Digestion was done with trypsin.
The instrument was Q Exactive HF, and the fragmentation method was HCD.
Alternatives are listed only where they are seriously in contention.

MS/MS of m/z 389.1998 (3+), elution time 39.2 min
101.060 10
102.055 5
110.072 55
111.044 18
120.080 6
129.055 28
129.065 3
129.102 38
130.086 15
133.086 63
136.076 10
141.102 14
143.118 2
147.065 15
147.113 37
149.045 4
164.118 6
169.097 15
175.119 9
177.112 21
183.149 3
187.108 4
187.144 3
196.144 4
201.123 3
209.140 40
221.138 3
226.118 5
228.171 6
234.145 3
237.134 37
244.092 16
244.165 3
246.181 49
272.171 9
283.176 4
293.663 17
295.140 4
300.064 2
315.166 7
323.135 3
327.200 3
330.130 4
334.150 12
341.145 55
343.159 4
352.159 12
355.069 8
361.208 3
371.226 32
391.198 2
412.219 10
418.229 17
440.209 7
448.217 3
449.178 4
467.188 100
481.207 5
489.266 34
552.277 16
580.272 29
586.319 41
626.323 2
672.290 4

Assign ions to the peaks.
[(147.113, "y1 +K"), (246.181, "y2 +V"), (361.208, "y3 +D"), (418.229, "y4 +G"), (489.266, "y5 +A"), (586.319, "y6 +P"), (293.663, "y6++"), (237.134, "b2 +HV"), (352.159, "b3 +D"), (467.188, "b4 +D"), (580.272, "b5 +L"), (129.102, "y1-H2O"), (130.086, "y1-NH3"), (228.171, "y2-H2O"), (334.150, "b3-H2O"), (449.178, "b4-H2O"), (209.140, "a2"), (552.277, "a5"), (129.065, "internal-AG"), (141.102, "internal-PA-CO"), (169.097, "internal-PA"), (226.118, "internal-PAG"), (244.092, "internal-AGD"), (330.130, "internal-VDD"), (341.145, "internal-PAGD"), (343.159, "internal-AGDV"), (110.072, "Imm-H")]

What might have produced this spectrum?
HVDDLPAGDVK
How sure: 0.99
Alternative assignments: none

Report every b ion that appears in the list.
b2, b3, b4 and b5.